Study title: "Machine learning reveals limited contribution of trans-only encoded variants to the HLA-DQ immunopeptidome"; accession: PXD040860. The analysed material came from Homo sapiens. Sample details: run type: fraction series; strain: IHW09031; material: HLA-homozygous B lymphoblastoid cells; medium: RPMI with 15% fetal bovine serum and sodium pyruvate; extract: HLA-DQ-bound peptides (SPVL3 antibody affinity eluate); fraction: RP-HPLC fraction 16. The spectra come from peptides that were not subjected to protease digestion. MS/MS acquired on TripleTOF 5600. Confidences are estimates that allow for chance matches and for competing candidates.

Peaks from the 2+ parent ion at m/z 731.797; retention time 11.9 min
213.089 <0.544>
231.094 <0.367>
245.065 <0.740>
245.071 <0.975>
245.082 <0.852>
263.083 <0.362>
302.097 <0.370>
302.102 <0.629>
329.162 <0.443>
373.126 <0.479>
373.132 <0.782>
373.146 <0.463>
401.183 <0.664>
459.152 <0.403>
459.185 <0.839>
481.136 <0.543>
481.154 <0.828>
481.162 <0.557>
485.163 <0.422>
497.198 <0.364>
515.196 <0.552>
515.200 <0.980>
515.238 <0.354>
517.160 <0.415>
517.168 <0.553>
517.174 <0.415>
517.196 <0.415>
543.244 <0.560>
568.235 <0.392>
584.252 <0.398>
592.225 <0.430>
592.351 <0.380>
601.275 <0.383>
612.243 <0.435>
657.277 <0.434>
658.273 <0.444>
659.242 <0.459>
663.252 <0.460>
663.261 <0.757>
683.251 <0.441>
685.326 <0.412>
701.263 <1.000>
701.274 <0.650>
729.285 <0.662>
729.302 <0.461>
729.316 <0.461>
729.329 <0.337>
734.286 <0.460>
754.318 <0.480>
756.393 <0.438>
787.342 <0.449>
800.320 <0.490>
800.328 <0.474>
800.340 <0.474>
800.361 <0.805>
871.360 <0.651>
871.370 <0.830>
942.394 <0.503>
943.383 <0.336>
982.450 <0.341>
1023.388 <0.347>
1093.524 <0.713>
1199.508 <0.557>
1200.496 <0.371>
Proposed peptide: VDADAADAAAAEEED
Reliability: 99%
Alternatives: none
Formula: C57H87N15O30
Matched intensity: 20%
Order not fixed by the main ion series: V1-A6, E14-D15
Labelled peaks:
245.082	y2-18
263.083	y2
515.238	a6
543.244	b6
592.225	y5
658.273	b7
663.252	y6
729.302	b8
734.286	y7
800.340	b9
871.370	b10
942.394	b11
943.383	b11 M+1
1200.496	b13